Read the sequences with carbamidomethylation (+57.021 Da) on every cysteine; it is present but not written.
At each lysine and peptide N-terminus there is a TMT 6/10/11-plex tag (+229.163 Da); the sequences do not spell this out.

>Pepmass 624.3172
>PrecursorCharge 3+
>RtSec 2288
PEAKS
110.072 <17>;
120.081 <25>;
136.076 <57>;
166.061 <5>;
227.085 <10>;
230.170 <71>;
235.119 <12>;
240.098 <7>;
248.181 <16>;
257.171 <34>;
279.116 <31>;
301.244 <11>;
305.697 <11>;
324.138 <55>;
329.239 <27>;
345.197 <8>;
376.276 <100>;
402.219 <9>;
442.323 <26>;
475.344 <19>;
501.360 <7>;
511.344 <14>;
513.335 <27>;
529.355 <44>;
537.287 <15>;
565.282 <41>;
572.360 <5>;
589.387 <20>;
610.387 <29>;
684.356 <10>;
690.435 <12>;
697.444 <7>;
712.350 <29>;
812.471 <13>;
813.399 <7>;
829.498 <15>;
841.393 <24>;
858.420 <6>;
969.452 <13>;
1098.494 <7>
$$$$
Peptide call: DGYFEQEYPHK
Match confidence: 99%
Close rivals: none found
Mods: only the fixed ones | Molecular formula: C81[13C]8H125N17[15N]2O25 | Calculated mass: 1869.9303 Da | Precursor error: -0.3 ppm | Share of listed intensity explained: 61% | Bond coverage: 10 of 10 | Observed mass: 1869.930 Da | Order taken from the database: none
Peak annotations: 376.276 -> y1, 230.170 -> intact tag, 136.076 -> Y immonium, 565.282 -> b3, 257.171 -> y2++, 610.387 -> y3, 712.350 -> b4, 513.335 -> y2, 120.081 -> F immonium, 841.393 -> b5, 110.072 -> H immonium, 537.287 -> a3, 969.452 -> b6, 235.119 -> int. PH, 305.697 -> y3++, 684.356 -> a4, 402.219 -> b2, 345.197 -> b1, 813.399 -> a5, 1098.494 -> b7

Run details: The specimen is from Plasmodium falciparum. Live parasite cells treated with SC83288 dose series or DMSO, heat challenged, soluble proteins digested, TMT labelled (DMSO TMT131, highest dose TMT126), pooled, high-pH reversed-phase fractionated into 20 fractions, analysed on Q Exactive. Sample details: run type: fraction series; material: live cells; treatment: SC83288 dose series and vehicle (DMSO); thermal challenge temperature: 37 °C; TMT channels: 10-point SC83288 concentration range and DMSO; fraction: 8. Digested with trypsin. The fragmentation method was HCD, and the measurements were made on Q Exactive.